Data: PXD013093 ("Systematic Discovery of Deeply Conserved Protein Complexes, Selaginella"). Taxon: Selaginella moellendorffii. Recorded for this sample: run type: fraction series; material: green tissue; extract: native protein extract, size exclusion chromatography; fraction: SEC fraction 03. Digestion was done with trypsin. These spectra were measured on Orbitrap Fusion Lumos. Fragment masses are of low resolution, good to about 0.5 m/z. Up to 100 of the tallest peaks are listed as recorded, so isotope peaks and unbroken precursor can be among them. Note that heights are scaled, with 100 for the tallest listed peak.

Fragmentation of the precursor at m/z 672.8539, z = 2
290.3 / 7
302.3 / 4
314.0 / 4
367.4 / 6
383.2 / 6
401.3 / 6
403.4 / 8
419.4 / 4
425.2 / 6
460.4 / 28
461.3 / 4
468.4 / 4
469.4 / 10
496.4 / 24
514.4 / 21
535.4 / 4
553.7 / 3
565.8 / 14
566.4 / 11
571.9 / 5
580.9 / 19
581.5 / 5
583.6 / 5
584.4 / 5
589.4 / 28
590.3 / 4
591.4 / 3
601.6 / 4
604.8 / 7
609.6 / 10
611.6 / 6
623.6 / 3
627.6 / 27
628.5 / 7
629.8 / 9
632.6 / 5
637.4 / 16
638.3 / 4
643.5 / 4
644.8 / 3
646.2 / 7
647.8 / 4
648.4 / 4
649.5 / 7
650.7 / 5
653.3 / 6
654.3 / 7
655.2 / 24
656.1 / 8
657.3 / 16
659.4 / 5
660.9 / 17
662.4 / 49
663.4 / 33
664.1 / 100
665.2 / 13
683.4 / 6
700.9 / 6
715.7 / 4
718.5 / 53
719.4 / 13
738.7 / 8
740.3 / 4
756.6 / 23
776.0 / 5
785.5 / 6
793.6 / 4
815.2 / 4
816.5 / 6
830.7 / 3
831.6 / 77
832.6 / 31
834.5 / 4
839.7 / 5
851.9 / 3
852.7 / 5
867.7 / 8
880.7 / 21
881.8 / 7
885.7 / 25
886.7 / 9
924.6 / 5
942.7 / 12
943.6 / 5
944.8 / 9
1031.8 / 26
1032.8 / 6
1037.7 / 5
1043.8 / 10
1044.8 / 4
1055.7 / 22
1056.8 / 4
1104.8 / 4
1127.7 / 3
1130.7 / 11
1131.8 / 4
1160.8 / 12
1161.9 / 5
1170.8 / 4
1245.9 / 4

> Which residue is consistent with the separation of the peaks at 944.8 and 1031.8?
Between the peaks lies a gap of 87.0, matching serine (S), for which the residue mass is 87.0.

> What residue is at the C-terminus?
Arginine (R)

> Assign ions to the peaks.
- 290.3: y2
- 403.4: y3
- 460.4: y4
- 589.4: y5
- 718.5: y6
- 831.6: y7
- 944.8: y8
- 1031.8: y9
- 1160.8: y10
- 580.9: y10^2
- 637.4: y11^2
- 401.3: b4
- 514.4: b5
- 627.6: b6
- 756.6: b7
- 885.7: b8
- 942.7: b9
- 1055.7: b10
- 1170.8: b11
- 496.4: b5-H2O
- 609.6: b6-H2O
- 867.7: b8-H2O
- 924.6: b9-H2O
- 1037.7: b10-H2O
- 664.1: parent-H2O^2
- 461.3: y4 isotope
- 590.3: y5 isotope
- 628.5: b6 isotope
- 719.4: y6 isotope
- 832.6: y7 isotope
- 886.7: b8 isotope
- 943.6: b9 isotope
- 1032.8: y9 isotope
- 1056.8: b10 isotope
- 1161.9: y10 isotope

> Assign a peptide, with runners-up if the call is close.
* AIESLLEEGIDR [secure, 99%]

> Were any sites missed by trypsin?
It has none.

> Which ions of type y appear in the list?
y2, y3, y4, y5, y6, y7, y8, y9, y10 and y11.

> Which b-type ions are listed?
b4, b5, b6, b7, b8, b9, b10 and b11.

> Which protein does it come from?
Uncharacterized protein (SELMODRAFT_138880, D8TG98), residues 46 to 57; the same sequence is also encoded elsewhere (other genes: 2).